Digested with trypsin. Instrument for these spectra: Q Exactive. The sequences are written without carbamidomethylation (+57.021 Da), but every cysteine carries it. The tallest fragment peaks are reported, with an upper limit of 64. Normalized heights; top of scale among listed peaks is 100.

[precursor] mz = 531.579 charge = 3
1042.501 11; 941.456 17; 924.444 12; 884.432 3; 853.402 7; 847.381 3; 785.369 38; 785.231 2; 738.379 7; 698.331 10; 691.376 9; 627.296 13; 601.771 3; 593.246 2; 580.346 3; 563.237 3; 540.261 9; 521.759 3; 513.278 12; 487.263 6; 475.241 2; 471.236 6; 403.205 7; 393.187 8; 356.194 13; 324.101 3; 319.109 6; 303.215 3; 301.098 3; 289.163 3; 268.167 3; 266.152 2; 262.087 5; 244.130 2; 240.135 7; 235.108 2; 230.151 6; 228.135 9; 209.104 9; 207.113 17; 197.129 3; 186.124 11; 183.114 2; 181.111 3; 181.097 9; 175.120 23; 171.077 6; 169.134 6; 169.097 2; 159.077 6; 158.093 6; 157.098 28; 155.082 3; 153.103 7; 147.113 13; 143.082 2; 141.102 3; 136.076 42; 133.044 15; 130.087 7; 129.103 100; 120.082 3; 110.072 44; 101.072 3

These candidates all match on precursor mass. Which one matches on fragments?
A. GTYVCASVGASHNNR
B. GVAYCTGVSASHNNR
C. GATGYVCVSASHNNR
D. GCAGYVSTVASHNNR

The answer is GVAYCTGVSASHNNR, option B.

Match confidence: 0.99
What each peak is: 175.120 [y1+]; 289.163 [y2+]; 403.205 [y3+]; 540.261 [y4+]; 627.296 [y5+]; 698.331 [y6+]; 785.369 [y7+]; 393.187 [y7++]; 884.432 [y8+]; 941.456 [y9+]; 471.236 [y9++]; 1042.501 [y10+]; 521.759 [y10++]; 601.771 [y11++]; 157.098 [b2+]; 228.135 [b3+]; 158.093 [y1-NH3+]; 924.444 [y9-NH3+]; 593.246 [y11-NH3++]; 129.103 [a2+]; 159.077 [int. TG]; 207.113 [int. AY-CO]; 235.108 [int. AY]; 244.130 [int. GVS]; 262.087 [int. CT]; 301.098 [int. CTG-H2O]; 319.109 [int. CTG]; 324.101 [int. YC]; 110.072 [Imm-H]; 133.044 [Imm-C(cam)]; 136.076 [Imm-Y]